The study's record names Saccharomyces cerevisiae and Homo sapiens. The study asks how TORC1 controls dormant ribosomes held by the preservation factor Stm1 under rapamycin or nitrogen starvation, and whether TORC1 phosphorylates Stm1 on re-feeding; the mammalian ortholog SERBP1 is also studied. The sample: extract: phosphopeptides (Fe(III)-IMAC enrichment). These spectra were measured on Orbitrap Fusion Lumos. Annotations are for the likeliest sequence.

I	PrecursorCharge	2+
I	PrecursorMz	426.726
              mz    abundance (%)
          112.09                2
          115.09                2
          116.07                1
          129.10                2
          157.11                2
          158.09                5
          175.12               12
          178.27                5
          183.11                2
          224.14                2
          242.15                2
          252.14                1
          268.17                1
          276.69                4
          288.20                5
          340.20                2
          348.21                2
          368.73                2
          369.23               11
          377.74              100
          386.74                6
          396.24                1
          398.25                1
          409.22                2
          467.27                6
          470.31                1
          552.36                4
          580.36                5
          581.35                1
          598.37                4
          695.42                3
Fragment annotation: 112.09: immonium R-NH3 | 157.11: y1-H2O+ | 158.09: y1-NH3+ | 175.12: y1+ | 242.15: AGL internal | 288.20: y2+ | 377.74: precursor-H3PO4++ | 398.25: b4+ | 467.27: b5-H3PO4+ | 470.31: y4-H3PO4+ | 580.36: b6-H3PO4+ | 581.35: b6-H3PO4+ iso1 | 598.37: y6-H3PO4+
First choice: RAGLS(+79.97)LR (confident)
Modified residues: phosphorylation on S5
Molecular formula: C32H62N13O12P
Calculated mass: 851.4379 Da
Explained intensity: 74%
Bonds covered: 3 of 6
Measured neutral mass: 851.437 Da
Order not shown by the fragments: R1-L4